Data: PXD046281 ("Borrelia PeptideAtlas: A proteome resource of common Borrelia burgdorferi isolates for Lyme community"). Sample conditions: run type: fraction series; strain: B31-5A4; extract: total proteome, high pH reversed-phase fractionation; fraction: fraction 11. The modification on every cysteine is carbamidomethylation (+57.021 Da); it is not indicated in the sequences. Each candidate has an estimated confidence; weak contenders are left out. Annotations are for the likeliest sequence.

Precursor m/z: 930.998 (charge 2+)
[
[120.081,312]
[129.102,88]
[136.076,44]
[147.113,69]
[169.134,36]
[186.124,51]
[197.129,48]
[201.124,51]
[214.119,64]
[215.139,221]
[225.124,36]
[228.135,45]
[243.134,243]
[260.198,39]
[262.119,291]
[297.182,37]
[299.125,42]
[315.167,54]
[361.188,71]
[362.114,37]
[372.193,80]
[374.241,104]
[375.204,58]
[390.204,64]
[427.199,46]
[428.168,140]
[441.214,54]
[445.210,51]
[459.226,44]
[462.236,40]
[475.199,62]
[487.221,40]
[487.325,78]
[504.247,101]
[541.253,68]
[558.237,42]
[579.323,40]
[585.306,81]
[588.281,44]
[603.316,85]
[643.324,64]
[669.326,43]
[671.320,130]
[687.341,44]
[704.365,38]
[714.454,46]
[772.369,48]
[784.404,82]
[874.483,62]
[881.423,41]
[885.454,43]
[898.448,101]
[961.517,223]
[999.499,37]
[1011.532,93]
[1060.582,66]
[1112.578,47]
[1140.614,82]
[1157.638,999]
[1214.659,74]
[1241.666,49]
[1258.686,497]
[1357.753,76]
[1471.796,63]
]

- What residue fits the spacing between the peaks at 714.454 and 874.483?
  The spacing of 160.029 matches cysteine (C) with carbamidomethylation, whose residue mass is 160.031.

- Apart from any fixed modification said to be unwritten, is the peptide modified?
  No, there is none to report.

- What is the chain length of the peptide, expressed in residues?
  16 residues long.

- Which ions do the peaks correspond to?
  y1 147.113; y2 260.198; y3 374.241; y4 487.325; y6 714.454; y7 874.483; y8 961.517; y9 1060.582; y10 1157.638; y10(2+) 579.323; y11 1258.686; y12 1357.753; y13 1471.796; b2 243.134; b3 390.204; b4 504.247; b5 603.316; b6 704.365; y1-H2O 129.102; y10-NH3 1140.614; y11-NH3 1241.666; b2-H2O 225.124; b3-H2O 372.193; b4-NH3 487.221; b5-H2O 585.306; b6-NH3 687.341; a2 215.139; internal-PV-CO 169.134; internal-NV-CO 186.124; internal-PV 197.129; internal-VT 201.124; internal-NV 214.119; internal-NL 228.135; internal-FN 262.119; internal-NVT 315.167; internal-FNV 361.188; internal-SCN 362.114; internal-LFN 375.204; internal-FNVT 462.236; internal-SCNL 475.199; internal-PVSCN 558.237; internal-PVSCNL 671.320; F immonium 120.081

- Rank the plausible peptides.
  ELFNVTPVSCNLLNIK
Confidence in the match: 99%
Other possibilities: none close

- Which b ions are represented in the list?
  b2, b3, b4, b5 and b6.

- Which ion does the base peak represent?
  m/z 1157.638 corresponds to y10, i.e. the last 10 residues (PVSCNLLNIK), charge 1+.